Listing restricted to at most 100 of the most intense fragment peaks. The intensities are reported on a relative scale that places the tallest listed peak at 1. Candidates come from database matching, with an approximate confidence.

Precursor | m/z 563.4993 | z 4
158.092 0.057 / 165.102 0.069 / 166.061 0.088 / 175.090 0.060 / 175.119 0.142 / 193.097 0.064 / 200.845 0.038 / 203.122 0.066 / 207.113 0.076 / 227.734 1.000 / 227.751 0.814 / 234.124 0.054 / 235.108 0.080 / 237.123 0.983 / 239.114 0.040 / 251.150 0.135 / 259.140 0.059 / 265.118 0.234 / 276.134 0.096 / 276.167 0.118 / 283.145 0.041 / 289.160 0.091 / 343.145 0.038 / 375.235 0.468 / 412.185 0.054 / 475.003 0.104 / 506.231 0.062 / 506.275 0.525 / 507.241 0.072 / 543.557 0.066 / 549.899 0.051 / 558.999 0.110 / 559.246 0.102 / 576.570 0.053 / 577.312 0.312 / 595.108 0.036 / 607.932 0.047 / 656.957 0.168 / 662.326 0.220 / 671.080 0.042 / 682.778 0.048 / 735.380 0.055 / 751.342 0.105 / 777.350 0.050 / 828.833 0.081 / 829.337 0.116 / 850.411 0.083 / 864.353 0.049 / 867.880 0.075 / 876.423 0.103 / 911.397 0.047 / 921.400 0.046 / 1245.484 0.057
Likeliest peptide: TYFSC[Carbamidomethyl]TSAHTSTGDGTAMVTR
How sure: good
Elemental formula: C92H143N27O35S2
Explained intensity: 50%
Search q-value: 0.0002
Neutral mass: 2249.968 Da
Order not shown by the fragments: T1-Y2, S4-G13, G15-T16
Matched peaks:
158.092  y1-NH3
175.119  y1
207.113  internal FS-CO
235.108  internal FS
237.123  a2
239.114  internal HT
259.140  y2-NH3
265.118  b2
276.167  y2
289.160  y5++
375.235  y3
412.185  b3
506.275  y4
558.999  p-H2O++++
559.246  p-NH3++++
577.312  y5
735.380  y7
828.833  b16-H2O++
829.337  b16-H2O++ iso1
850.411  y8
864.353  b17-H2O++
867.880  y17-H2O++
911.397  y18-H2O++

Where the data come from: Proteolysis was carried out with trypsin. The fragmentation method was HCD.